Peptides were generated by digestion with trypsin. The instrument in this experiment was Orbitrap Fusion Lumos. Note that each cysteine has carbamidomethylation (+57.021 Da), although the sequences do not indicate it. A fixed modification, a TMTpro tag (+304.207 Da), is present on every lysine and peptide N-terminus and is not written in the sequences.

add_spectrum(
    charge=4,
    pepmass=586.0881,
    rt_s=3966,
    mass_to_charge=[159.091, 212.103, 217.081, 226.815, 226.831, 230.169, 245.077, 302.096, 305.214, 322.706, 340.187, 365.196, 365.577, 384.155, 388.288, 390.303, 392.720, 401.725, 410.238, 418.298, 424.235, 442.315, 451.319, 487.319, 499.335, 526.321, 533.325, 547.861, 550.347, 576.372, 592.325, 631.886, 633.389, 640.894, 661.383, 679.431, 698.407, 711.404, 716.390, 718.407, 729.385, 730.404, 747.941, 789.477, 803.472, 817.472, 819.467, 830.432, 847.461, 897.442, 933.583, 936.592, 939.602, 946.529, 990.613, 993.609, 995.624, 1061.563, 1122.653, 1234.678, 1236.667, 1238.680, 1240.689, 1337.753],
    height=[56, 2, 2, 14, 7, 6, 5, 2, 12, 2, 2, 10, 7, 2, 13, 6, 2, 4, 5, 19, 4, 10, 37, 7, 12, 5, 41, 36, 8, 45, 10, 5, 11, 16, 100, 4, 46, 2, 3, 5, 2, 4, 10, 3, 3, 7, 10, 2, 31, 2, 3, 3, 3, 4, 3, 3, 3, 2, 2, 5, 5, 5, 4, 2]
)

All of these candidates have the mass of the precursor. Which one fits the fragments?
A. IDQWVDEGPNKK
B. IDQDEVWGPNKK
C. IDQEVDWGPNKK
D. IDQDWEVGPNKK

A.

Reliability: high, 99%
Annotated peaks: imm. W at 159.091, int. PN at 212.103, int. DE-CO at 217.081, int. DE at 245.077, int. DEG at 302.096, tag ion at 305.214, y4^3 at 365.577, a1 at 390.303, b1 at 418.298, y2^2 at 442.315, y1 at 451.319, y3^2 at 499.335, b2 at 533.325, y4^2 at 547.861, y5^2 at 576.372, y6-H2O^2 at 631.886, a3 at 633.389, y6^2 at 640.894, b3 at 661.383, y7^2 at 698.407, y8^2 at 747.941, a4 at 819.467, b4-NH3 at 830.432, b4 at 847.461, b5 at 946.529, b6 at 1061.563